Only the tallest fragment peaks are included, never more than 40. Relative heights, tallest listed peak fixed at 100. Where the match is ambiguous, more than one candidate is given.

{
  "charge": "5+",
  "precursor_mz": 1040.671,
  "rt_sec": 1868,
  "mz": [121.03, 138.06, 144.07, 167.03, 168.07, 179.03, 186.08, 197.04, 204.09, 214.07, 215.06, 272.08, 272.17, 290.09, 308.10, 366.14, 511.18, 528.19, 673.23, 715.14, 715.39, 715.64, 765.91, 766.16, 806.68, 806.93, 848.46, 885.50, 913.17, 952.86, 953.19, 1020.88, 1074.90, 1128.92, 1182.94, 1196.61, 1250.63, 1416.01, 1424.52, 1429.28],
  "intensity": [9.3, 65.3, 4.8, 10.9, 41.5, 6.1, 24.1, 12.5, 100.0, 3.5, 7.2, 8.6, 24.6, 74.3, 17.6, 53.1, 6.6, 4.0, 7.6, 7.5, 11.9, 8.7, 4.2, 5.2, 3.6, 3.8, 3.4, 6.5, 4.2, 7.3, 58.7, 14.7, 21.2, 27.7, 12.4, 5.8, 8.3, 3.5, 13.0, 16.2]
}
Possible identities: no peptide assigned
Neutral mass: 5198.319 Da

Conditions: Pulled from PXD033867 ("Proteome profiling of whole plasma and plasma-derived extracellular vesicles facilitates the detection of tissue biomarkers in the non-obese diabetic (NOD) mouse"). The specimen is from Mus musculus. Experimental condition: strain: NOD; fraction: HiRIEF fraction 01. Enzyme used for proteolysis: trypsin. Recorded with HCD fragmentation (instrument: Q Exactive HF).